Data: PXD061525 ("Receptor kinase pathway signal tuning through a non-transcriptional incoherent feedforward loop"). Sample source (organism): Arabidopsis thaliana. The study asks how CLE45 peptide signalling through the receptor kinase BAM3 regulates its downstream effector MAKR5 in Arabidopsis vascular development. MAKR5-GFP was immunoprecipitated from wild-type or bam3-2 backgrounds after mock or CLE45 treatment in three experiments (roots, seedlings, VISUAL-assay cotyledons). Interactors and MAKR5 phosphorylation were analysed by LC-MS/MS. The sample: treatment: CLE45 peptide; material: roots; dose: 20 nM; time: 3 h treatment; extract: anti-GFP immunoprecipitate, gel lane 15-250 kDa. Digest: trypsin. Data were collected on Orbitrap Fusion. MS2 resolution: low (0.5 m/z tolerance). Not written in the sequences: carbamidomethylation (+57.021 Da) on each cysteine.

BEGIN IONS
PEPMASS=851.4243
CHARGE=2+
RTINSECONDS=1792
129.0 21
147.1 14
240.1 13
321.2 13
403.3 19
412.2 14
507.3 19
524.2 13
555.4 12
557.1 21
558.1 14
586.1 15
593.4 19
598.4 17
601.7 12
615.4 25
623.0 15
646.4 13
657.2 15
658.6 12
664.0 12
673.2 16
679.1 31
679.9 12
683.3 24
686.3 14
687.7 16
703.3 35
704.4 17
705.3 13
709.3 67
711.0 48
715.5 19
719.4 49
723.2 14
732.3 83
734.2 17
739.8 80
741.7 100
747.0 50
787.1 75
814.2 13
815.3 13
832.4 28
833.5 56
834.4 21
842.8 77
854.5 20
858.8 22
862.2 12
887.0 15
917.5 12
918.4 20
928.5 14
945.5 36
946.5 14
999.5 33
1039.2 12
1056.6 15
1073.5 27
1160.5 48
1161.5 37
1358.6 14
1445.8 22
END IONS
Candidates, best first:
1. EKGNLSQLEGGGENAAK, 99%
Modifications: none
Molecular formula: C69H116N22O28
Calculated mass: 1700.8329 Da
Backbone bonds with an ion: 9 of 16
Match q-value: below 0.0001
Protein match: LIM domain-containing protein WLIM1 (WLIM1, Q94JX5)
Protein positions: 168-184
Protein's organism: Arabidopsis thaliana
Peak labels: parent-H2O²⁺ at 842.8, y16²⁺ at 787.1, y12 at 1160.5, y12+i at 1161.5, y10 at 945.5, y8 at 703.3, b9 at 999.5, y9 at 832.4, y11 at 1073.5, y1-H2O at 129.0, y4 at 403.3, y8+i at 704.4, b10 at 1056.6, y10+i at 946.5, y8-NH3 at 686.3, y1 at 147.1, b4-NH3 at 412.2, y7 at 646.4, y9-NH3 at 815.3, b2-H2O at 240.1, b5-H2O at 524.2